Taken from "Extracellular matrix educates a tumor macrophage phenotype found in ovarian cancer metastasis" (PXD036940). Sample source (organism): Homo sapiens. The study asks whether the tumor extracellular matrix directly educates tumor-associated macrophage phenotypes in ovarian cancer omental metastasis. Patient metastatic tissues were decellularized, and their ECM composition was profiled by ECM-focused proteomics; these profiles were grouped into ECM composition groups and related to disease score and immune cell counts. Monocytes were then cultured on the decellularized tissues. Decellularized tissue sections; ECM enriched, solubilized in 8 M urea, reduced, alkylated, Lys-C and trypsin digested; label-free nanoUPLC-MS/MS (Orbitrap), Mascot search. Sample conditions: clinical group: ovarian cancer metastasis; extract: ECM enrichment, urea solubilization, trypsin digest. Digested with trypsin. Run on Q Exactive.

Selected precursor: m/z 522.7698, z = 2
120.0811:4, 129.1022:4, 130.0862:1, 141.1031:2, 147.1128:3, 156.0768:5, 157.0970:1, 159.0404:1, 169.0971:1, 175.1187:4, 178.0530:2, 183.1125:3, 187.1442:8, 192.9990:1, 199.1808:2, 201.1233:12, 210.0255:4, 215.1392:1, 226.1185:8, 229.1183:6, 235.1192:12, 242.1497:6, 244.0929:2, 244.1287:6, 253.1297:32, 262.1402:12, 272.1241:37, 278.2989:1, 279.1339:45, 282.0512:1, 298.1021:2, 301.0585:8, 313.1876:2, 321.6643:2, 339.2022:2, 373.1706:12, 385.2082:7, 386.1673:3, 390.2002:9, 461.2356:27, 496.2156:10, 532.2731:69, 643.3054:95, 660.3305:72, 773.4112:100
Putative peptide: (carb)-DLLQAAQDK 0.85
Theoretical neutral mass: 1043.5247 Da
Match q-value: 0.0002
Protein's organism: Homo sapiens
Measured neutral mass: 1043.525 Da
Peak identities: {"147.1128": "y1", "262.1402": "y2", "390.2002": "y3", "461.2356": "y4", "532.2731": "y5", "660.3305": "y6", "773.4112": "y7", "159.0404": "b1", "272.1241": "b2", "385.2082": "b3", "129.1022": "y1-H2O", "130.0862": "y1-NH3", "373.1706": "y3-NH3", "643.3054": "y6-NH3", "321.6643": "y6-H2O++", "244.1287": "a2", "242.1497": "int LQ", "244.0929": "int QD", "313.1876": "int LQA", "386.1673": "int AAQD"}